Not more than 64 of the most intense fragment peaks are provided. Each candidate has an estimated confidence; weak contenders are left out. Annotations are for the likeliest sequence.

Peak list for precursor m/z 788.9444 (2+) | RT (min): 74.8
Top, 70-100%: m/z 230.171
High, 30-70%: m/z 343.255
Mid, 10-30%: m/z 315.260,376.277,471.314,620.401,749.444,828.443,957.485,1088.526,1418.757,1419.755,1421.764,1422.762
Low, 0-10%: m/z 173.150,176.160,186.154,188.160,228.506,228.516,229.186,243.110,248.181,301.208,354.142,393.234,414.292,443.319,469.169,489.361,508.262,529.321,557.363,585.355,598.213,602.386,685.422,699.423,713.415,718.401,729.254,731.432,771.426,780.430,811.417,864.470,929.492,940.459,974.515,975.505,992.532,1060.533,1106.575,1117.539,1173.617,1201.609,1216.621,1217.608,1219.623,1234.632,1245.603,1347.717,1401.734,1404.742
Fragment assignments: {"y1 +K[TMT6plex]": 376.277, "y2 +L": 489.361, "y3 +M": 620.401, "y4 +E": 749.444, "y5 +D": 864.470, "y6 +Q": 992.532, "y7 +N": 1106.575, "y8 +Q": 1234.632, "b1 +[TMT6plex]-I": 343.255, "b2 +Q": 471.314, "b3 +N": 585.355, "b4 +Q": 713.415, "b5 +D": 828.443, "b6 +E": 957.485, "b7 +M": 1088.526, "b8 +L": 1201.609, "y4-H2O": 731.432, "y6-H2O": 974.515, "y6-NH3": 975.505, "y8-H2O": 1216.621, "y8-NH3": 1217.608, "b5-NH3": 811.417, "b6-NH3": 940.459, "a1": 315.260, "a2": 443.319, "a3": 557.363, "a4": 685.422, "a6": 929.492, "a7": 1060.533, "a8": 1173.617, "precursor-NH3²⁺": 780.430, "internal QN": 243.110, "intact tag": 230.171}
What it could be:
1) [TMT6plex]-IQNQDEMLK[TMT6plex]: 75%
2) [TMT6plex]-IQNQDEMIK[TMT6plex]: 25%
The sequence fits with Ile and with Leu.
Observed mass: 1575.874 Da

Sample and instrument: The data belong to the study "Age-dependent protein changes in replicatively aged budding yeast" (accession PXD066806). The sample was prepared from Saccharomyces cerevisiae. The sample: strain: BY4743 (diploid); material: isolated nuclei. Cleaved with trypsin. These spectra were measured on Q Exactive.